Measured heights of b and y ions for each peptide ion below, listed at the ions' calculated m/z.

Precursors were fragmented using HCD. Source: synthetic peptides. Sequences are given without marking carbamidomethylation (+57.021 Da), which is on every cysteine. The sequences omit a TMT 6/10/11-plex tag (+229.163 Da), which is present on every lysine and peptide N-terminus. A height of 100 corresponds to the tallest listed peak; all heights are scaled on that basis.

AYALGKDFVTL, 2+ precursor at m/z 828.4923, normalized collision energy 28
233.150	3	y2
301.207	16	b1
464.271	12	b2
531.839	9	b6 2+
535.308	13	b3
589.353	82	b7 2+
648.392	13	b4
662.887	32	b8 2+
705.413	2	b5
712.421	100	b9 2+
762.945	49	b10 2+
1008.593	8	y7
1121.677	4	y8
1192.714	4	y9
1355.777	4	y10

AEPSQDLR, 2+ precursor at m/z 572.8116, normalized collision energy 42
175.119	29	y1
288.203	100	y2
301.207	15	b1
430.250	39	b2
527.303	3	b3
614.335	7	b4
715.373	15	y6
742.393	4	b5
844.416	2	y7
857.420	26	b6

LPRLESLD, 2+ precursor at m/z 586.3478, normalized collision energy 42
134.045	6	y1
247.129	15	y2
334.161	3	y3
343.254	100	b1
355.250	3	b4 2+
419.771	52	b5 2+
463.287	38	b6 2+
519.829	11	b7 2+
829.441	48	y7
838.535	4	b5
925.567	7	b6

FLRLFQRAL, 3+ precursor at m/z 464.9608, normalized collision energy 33
132.102	20	y1
323.716	80	b3 2+
377.239	60	b1
453.792	40	b5 2+
487.299	60	y4
490.323	40	b2
517.821	40	b6 2+
634.367	100	y5
747.451	40	y6

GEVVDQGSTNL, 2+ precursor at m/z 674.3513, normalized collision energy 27
132.102	3	y1
246.145	47	y2
347.193	23	y3
416.234	7	b2
434.225	4	y4
491.246	5	y5
515.303	34	b3
614.371	100	b4
619.305	5	y6
729.398	55	b5
734.332	3	y7
857.457	53	b6
914.478	40	b7
1001.510	37	b8
1102.558	27	b9
1216.601	3	b10

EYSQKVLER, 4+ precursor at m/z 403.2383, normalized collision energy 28
175.119	18	y1
209.126	2	y3 2+
258.661	3	y4 2+
304.162	15	y2
334.548	1	y6 3+
359.213	1	b1
417.246	49	y3
437.290	100	y5 2+
501.319	27	y6 2+
516.314	39	y4
522.276	28	b2
544.835	73	y7 2+
547.816	4	b5 2+

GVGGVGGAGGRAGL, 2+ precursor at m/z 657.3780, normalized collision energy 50
132.102	18	y1
189.123	22	y2
260.160	5	y3
287.192	100	b1
386.260	33	b2
416.262	6	y4
443.282	28	b3
473.283	5	y5
500.303	74	b4
527.801	6	b11 2+
530.305	6	y6
599.371	29	b5
601.342	16	y7
656.393	27	b6
658.363	4	y8
713.414	54	b7
715.385	13	y9
784.451	16	b8
814.453	3	y10
841.473	11	b9
871.474	6	y11
898.494	8	b10
928.496	14	y12
1027.564	6	y13

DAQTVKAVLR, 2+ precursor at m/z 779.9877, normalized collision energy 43
175.119	78	y1
288.203	11	y2
345.197	100	b1
387.271	6	y3
416.234	34	b2
544.293	60	b3
551.337	12	b6 2+
586.856	5	b7 2+
607.893	4	y9 2+
645.341	46	b4
744.409	23	b5
815.566	6	y5
914.635	4	y6
1214.778	16	y9

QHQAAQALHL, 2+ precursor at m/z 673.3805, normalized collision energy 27
269.161	92	y2
358.229	8	b1
382.245	13	y3
447.243	18	b6 2+
453.282	10	y4
482.762	76	b7 2+
539.304	30	b8 2+
607.833	100	b9 2+
623.346	6	b3
694.383	7	b4
723.415	4	y7
765.421	10	b5
893.479	9	b6
964.516	26	b7
988.532	7	y9
1077.600	76	b8

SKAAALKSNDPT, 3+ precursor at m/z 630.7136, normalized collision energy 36
217.118	100	y2
337.734	25	b2 2+
373.252	37	b3 2+
408.771	50	b4 2+
444.289	62	b5 2+
500.831	37	b6 2+
679.460	25	b7 2+
779.998	25	b9 2+
816.534	12	b4
837.511	100	b10 2+
887.571	12	b5